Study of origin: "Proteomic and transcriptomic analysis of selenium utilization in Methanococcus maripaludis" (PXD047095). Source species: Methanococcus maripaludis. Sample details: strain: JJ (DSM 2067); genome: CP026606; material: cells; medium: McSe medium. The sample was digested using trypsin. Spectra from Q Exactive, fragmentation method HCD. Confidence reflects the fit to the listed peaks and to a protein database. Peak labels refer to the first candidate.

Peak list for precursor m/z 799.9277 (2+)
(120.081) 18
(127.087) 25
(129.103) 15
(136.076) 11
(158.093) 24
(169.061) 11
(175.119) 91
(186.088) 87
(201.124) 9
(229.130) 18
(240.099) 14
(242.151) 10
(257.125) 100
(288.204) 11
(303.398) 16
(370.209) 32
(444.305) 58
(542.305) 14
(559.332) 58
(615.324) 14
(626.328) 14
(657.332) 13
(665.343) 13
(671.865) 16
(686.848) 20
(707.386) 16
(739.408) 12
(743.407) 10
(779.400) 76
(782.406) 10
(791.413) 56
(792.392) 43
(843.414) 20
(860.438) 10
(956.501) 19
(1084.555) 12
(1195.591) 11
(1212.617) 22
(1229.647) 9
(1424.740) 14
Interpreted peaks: 175.119 = y1 +R, 444.305 = y3 +IR, 559.332 = y4 +D, 860.438 = y6 +WD, 1229.647 = y9 +QQL, 615.324 = y9²⁺, 671.865 = y10²⁺ +I, 707.386 = y11²⁺ +A, 186.088 = b2 +NA, 257.125 = b3 +A, 370.209 = b4 +I, 626.328 = b6 +QQ, 739.408 = b7 +L, 1424.740 = b12, 542.305 = y4-NH3, 657.332 = y5-NH3, 843.414 = y6-NH3, 956.501 = y7-NH3, 1084.555 = y8-NH3, 1212.617 = y9-NH3, 169.061 = b2-NH3, 240.099 = b3-NH3, 158.093 = a2, 229.130 = a3, 791.413 = p-NH3²⁺, 242.151 = internal IQ
Assignment: NAAIQQLWDDIRR
Reliability: 99%
PTMs: none
Monoisotopic mass: 1597.8325 Da
Precursor mass error: +5.2 ppm
Explained intensity: 73%
Bonds covered: 8 of 12
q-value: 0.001
Peptide ends: one end was not made by the enzyme